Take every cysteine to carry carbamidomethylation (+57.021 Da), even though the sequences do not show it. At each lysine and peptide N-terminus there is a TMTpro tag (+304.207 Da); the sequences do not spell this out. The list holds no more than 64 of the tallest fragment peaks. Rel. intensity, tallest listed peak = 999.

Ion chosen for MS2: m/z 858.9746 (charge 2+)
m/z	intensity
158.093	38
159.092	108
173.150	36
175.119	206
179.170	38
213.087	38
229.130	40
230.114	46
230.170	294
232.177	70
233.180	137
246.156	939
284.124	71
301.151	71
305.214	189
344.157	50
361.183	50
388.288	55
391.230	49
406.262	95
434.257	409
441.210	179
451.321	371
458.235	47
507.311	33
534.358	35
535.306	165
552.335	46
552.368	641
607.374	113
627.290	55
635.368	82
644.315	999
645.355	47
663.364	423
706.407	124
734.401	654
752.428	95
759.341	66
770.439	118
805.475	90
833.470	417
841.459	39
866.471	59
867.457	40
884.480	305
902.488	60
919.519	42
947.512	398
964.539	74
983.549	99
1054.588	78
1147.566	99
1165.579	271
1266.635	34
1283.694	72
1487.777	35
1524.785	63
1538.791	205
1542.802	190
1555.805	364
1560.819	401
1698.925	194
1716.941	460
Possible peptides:
1. ETQAVNW[Dioxidation]TK, probable
Formula: C63[13C]14H123N15[15N]4O24 | Mass error: +0.4 ppm | Intensity explained: 54% | Cleavages seen: 8 of 8 | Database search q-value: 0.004 | Protein match: Titin (TTN, Q8WZ42) | Organism: Homo sapiens | Neutral mass: 1715.935 Da
Annotated peaks: 159.09 (imm(W)) | 230.11 (internal TQ) | 301.15 (internal TQA) | 305.21 (cleaved tag) | 406.26 (a1) | 434.26 (b1) | 451.32 (y1) | 507.31 (a2) | 534.36 (y2-18) | 535.31 (b2) | 552.37 (y2) | 635.37 (a3) | 645.36 (b3-18) | 663.36 (b3) | 706.41 (a4) | 734.40 (b4) | 752.43 (y3-18) | 770.44 (y3) | 805.48 (a5) | 833.47 (b5) | 866.47 (y4-18) | 867.46 (y4-17) | 884.48 (y4) | 919.52 (a6) | 947.51 (b6) | 983.55 (y5) | 1054.59 (y6) | 1147.57 (b7-18) | 1165.58 (b7) | 1266.64 (b8) | 1283.69 (y8) | 1716.94 (parent)

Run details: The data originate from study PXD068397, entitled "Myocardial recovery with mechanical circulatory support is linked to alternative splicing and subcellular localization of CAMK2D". Organism of origin: Homo sapiens. The proteins underwent trypsin digestion. The experiment used Q Exactive HF-X as its mass spectrometer. The software merged each recognised isotope cluster into one peak at charge 1.